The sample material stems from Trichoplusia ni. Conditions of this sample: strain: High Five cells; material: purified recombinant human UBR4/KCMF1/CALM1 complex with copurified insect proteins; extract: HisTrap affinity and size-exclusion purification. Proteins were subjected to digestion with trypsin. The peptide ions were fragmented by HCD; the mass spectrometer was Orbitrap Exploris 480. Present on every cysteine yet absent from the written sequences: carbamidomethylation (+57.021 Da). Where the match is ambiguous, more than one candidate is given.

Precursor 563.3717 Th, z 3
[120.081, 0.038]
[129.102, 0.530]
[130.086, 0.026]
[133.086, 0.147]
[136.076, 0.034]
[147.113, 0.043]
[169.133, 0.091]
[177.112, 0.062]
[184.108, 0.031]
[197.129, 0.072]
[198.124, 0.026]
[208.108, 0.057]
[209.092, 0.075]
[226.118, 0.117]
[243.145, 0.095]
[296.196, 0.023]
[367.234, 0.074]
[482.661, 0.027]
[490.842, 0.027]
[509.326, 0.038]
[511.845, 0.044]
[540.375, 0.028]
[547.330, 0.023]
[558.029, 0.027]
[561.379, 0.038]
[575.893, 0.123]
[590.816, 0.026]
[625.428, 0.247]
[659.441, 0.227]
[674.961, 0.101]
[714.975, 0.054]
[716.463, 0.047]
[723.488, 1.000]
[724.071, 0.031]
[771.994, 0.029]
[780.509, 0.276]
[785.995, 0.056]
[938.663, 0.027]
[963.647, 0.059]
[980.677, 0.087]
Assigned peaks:
m/z 147.11: y1
m/z 980.68: y8
m/z 490.84: y8^2
m/z 540.38: y9^2
m/z 575.89: y10^2
m/z 625.43: y11^2
m/z 674.96: y12^2
m/z 723.49: y13^2
m/z 482.66: y13^3
m/z 780.51: y14^2
m/z 243.15: b2
m/z 129.10: y1-H2O
m/z 130.09: y1-NH3
m/z 963.65: y8-NH3
m/z 771.99: y14-NH3^2
m/z 226.12: b2-NH3
m/z 169.13: int PV-CO
m/z 197.13: int PV
m/z 296.20: int PVV
m/z 367.23: int PVVA
Best candidate: KNPVVAVPVVLRRLK (99%)
Mods: none
Chemical formula: C78H142N24O17
Monoisotopic mass: 1687.0985 Da
Precursor error: -3.1 ppm
Backbone bonds with an ion: 8 of 14
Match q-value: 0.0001
Measured neutral mass: 1687.093 Da
Residues whose order the peaks leave open: P8-L14